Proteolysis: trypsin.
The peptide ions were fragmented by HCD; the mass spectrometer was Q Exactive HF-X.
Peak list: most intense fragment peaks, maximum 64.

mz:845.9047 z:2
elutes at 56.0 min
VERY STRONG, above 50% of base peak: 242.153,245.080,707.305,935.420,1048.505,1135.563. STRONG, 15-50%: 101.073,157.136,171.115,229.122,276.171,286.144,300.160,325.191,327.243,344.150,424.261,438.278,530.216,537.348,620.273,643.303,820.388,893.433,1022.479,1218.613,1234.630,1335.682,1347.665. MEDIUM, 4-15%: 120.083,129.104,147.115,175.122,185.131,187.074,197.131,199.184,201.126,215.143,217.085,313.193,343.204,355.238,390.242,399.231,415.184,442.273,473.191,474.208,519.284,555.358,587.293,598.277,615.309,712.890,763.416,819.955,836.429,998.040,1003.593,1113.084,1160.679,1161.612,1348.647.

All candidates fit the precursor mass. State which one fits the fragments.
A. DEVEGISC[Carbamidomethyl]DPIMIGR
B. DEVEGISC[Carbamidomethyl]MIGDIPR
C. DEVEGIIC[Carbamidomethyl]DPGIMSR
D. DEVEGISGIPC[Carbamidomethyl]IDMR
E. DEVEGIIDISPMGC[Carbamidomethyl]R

E, namely DEVEGIIDISPMGC[Carbamidomethyl]R. Looking at matched b and y ions, we get 9 for A, 9 for B, 10 for C, 9 for D and 13 for E.

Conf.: high
Fragment assignments:
- y1 +R, 175.122
- y5, 620.273
- y6 +S, 707.305
- y7 +I, 820.388
- y8 +D, 935.420
- y9 +I, 1048.505
- y11 +GI, 1218.613
- y12 +E, 1347.665
- b2 +DE, 245.080
- b3 +V, 344.150
- b4 +E, 473.191
- b5 +G, 530.216
- b6 +I, 643.303
- a2, 217.085
- a6, 615.309
- GI internal, 171.115
- EG internal, 187.074
- IS internal, 201.126
- EV internal, 229.122
- VEG internal, 286.144
- EGI internal, 300.160
- VEGI internal, 399.231